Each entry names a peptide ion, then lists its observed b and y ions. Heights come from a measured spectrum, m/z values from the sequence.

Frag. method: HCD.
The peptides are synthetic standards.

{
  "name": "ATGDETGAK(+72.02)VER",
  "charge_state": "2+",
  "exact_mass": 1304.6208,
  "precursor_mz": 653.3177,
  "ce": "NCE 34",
  "mzs": [731.405, 832.452, 1133.543, 961.495, 603.346, 173.092, 1076.522, 403.230, 674.383, 175.119, 304.162, 345.140, 416.730, 474.183, 1234.591, 230.114, 575.231, 366.206, 632.252, 617.799, 481.251, 903.405, 703.289],
  "intensities": [999, 914, 802, 432, 264, 257, 206, 199, 179, 168, 156, 122, 45, 33, 27, 20, 15, 10, 8, 7, 5, 5, 5],
  "ion": ["y6", "y7", "y10", "y8", "y4", "b2", "y9", "y3", "y5", "y1", "y2", "b4", "y7^2", "b5", "y11", "b3", "b6", "y6^2", "b7", "y11^2", "y8^2", "b9", "b8"]
}

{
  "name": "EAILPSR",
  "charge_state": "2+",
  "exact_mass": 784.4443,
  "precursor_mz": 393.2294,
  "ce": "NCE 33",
  "mzs": [359.204, 175.119, 472.288, 585.372, 201.087, 262.151, 656.409, 314.171, 236.648],
  "intensities": [999, 528, 387, 203, 156, 77, 30, 19, 10],
  "ion": ["y3", "y1", "y4", "y5", "b2", "y2", "y6", "b3", "y4^2"]
}

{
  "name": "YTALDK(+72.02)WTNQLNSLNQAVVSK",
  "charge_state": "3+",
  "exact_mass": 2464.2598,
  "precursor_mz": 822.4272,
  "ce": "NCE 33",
  "mzs": [1059.579, 333.213, 234.145, 745.420, 945.536, 432.282, 858.504, 147.113, 503.319, 265.118, 950.462, 764.383, 1172.663, 564.266, 1293.611, 336.155, 1165.552, 631.377, 449.239, 1051.510, 1300.722, 1414.765, 804.389, 647.309],
  "intensities": [999, 824, 821, 655, 559, 414, 380, 373, 363, 343, 324, 251, 221, 187, 186, 176, 118, 115, 105, 102, 79, 79, 74, 71],
  "ion": ["y10", "y3", "y2", "y7", "y9", "y4", "y8", "y1", "y5", "b2", "b7", "b6", "y11", "b5", "b10", "b3", "b9", "y6", "b4", "b8", "y12", "y13", "b13^2", "b10^2"]
}

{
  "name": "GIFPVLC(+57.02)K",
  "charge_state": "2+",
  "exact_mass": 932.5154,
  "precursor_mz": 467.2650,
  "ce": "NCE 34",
  "mzs": [616.349, 307.143, 420.228, 308.678, 519.296, 171.113, 763.417, 147.113, 382.212, 318.181, 415.234],
  "intensities": [999, 740, 714, 694, 353, 255, 250, 96, 68, 21, 5],
  "ion": ["y5", "y2", "y3", "y5^2", "y4", "b2", "y6", "y1", "y6^2", "b3", "b4"]
}

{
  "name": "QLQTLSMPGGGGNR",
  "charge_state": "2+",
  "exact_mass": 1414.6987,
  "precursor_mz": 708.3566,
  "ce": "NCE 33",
  "mzs": [614.300, 832.373, 1046.505, 1174.563, 945.457, 745.341, 175.119, 242.150, 370.208, 517.248, 307.654, 460.226, 1287.647, 403.205, 471.256],
  "intensities": [999, 955, 429, 420, 359, 288, 227, 153, 123, 52, 31, 26, 24, 23, 21],
  "ion": ["y7", "y9", "y11", "y12", "y10", "y8", "y1", "b2", "b3", "y6", "y7^2", "y5", "y13", "y4", "b4"]
}

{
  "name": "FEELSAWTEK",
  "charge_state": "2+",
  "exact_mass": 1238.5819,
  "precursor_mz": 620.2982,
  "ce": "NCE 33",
  "mzs": [277.118, 963.478, 721.352, 377.203, 834.436, 563.282, 406.161, 1092.521, 634.320, 147.113, 276.155],
  "intensities": [999, 996, 890, 547, 534, 427, 353, 310, 309, 217, 139],
  "ion": ["b2", "y8", "y6", "y3", "y7", "y4", "b3", "y9", "y5", "y1", "y2"]
}

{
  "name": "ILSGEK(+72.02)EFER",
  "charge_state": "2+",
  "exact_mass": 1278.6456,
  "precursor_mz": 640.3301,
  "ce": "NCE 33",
  "mzs": [1053.485, 227.175, 780.389, 1166.569, 175.119, 829.430, 455.219, 580.273, 451.230, 500.271, 390.698, 314.207, 371.229],
  "intensities": [999, 667, 163, 153, 35, 22, 17, 14, 10, 6, 6, 5, 5],
  "ion": ["y8", "b2", "y5", "y9", "y1", "b7", "y6^2", "y4", "y3", "b5", "y5^2", "b3", "b4"]
}

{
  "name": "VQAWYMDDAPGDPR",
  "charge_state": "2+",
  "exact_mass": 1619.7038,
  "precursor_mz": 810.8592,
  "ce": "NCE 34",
  "mzs": [272.172, 228.134, 299.171, 175.119, 612.310, 973.404, 1136.468, 842.364, 541.273, 1322.547, 727.337, 1393.584, 485.251],
  "intensities": [999, 203, 156, 126, 78, 60, 57, 34, 29, 28, 28, 25, 21],
  "ion": ["y2", "b2", "b3", "y1", "y6", "y9", "y10", "y8", "y5", "y11", "y7", "y12", "b4"]
}

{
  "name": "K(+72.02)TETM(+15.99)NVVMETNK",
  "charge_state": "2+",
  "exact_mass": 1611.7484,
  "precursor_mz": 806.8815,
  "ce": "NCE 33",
  "mzs": [622.286, 721.355, 362.203, 302.171, 261.156, 147.113, 934.466, 491.246, 431.214, 1182.549, 820.423, 1311.592, 1081.502, 1412.640, 892.408, 793.340, 532.261],
  "intensities": [999, 959, 762, 719, 576, 553, 440, 440, 360, 351, 338, 253, 223, 177, 140, 139, 90],
  "ion": ["y5", "y6", "y3", "b2", "y2", "y1", "y8", "y4", "b3", "y10", "y7", "y11", "y9", "y12", "b7", "b6", "b4"]
}

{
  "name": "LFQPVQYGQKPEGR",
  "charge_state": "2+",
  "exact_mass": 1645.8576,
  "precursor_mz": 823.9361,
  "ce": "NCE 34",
  "mzs": [1258.654, 629.831, 458.236, 175.119, 771.411, 934.474, 1062.533, 389.218, 232.140, 261.160, 1161.601, 1386.712, 586.331, 581.304],
  "intensities": [999, 348, 289, 281, 240, 239, 213, 120, 105, 92, 92, 73, 61, 53],
  "ion": ["y11", "y11^2", "y4", "y1", "y7", "y8", "y9", "b3", "y2", "b2", "y10", "y12", "y5", "y10^2"]
}

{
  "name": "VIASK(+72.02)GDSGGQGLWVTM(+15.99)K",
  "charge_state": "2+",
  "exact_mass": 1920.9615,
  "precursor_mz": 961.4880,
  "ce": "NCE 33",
  "mzs": [147.113, 395.196, 213.160, 294.148, 680.344, 1351.631],
  "intensities": [999, 855, 696, 388, 306, 281],
  "ion": ["y1", "y3", "b2", "y2", "y5", "y13"]
}

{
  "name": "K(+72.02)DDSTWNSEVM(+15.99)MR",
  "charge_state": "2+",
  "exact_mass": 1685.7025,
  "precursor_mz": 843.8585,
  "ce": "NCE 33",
  "mzs": [175.119, 431.177, 316.150, 1068.460, 882.381, 768.338, 1169.508, 552.263, 1371.567, 306.159, 681.306, 453.195],
  "intensities": [999, 822, 633, 601, 601, 448, 370, 200, 199, 197, 159, 156],
  "ion": ["y1", "b3", "b2", "y8", "y7", "y6", "y9", "y4", "y11", "y2", "y5", "y3"]
}

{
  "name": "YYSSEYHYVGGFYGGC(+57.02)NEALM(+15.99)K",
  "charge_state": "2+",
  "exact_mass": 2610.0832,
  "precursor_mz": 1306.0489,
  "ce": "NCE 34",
  "mzs": [930.363, 1192.495, 294.148, 1093.426, 1453.606, 478.269, 327.134, 407.232, 147.113],
  "intensities": [999, 754, 710, 573, 383, 282, 245, 231, 226],
  "ion": ["b7", "b9", "y2", "b8", "b12", "y4", "b2", "y3", "y1"]
}

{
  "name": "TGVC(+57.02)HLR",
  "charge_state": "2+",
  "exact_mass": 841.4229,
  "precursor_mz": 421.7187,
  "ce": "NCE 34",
  "mzs": [175.119, 425.262, 288.203, 159.076, 258.145],
  "intensities": [999, 714, 343, 56, 39],
  "ion": ["y1", "y3", "y2", "b2", "b3"]
}